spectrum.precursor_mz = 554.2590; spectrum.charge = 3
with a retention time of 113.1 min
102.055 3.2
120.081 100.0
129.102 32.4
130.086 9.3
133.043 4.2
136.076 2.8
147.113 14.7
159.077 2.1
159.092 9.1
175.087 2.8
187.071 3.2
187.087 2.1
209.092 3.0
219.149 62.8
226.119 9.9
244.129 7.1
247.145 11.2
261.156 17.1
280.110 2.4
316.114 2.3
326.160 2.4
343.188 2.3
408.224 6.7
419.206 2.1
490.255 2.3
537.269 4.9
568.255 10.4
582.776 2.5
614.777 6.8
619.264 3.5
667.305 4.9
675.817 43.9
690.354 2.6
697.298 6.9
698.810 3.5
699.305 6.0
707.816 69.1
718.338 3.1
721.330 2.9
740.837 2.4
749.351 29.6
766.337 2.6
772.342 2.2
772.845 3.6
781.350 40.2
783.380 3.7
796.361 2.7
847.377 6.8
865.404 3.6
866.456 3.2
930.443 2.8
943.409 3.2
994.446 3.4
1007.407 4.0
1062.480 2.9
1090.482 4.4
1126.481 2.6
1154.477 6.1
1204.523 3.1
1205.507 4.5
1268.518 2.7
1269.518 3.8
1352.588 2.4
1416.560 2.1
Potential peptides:
  VFWREM[Oxidation]VEC[Carbamidomethyl]FNK (firm, 99%)
Modified residues: oxidation on M6 and carbamidomethylation on C9; Molecular formula: C75H109N19O20S2; Monoisotopic mass: 1659.7538 Da; Precursor mass error: +0.8 ppm; Matched intensity: 82%; Protein's organism: Homo sapiens; Measured neutral mass: 1659.755 Da
Fragment assignments: 102.06 is immonium E | 120.08 is immonium F | 129.10 is y1-H2O | 130.09 is y1-NH3 | 133.04 is immonium C(cam) | 147.11 is y1 | 159.09 is immonium W | 219.15 is a2 | 244.13 is y2-NH3 | 247.15 is b2 | 261.16 is y2 | 343.19 is int(WR) | 408.22 is y3 | 490.26 is int(FWR) | 568.26 is y4 | 582.78 is y9-CH4SO^2 | 614.78 is y9^2 | 619.26 is int(WREM[Oxidation]) | 675.82 is y10-CH4SO^2 | 697.30 is y5 | 698.81 is y10-H2O^2 | 699.31 is y10-NH3^2 | 707.82 is y10^2 | 749.35 is y11-CH4SO^2 | 772.34 is y11-H2O^2 | 772.85 is y11-NH3^2 | 781.35 is y11^2 | 796.36 is y6 | 865.40 is b6 | 943.41 is y7

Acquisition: Sample source (organism): Homo sapiens. Sample conditions: method: Q Exactive, LC-MS/MS. The enzyme used for digestion was trypsin. These are HCD spectra.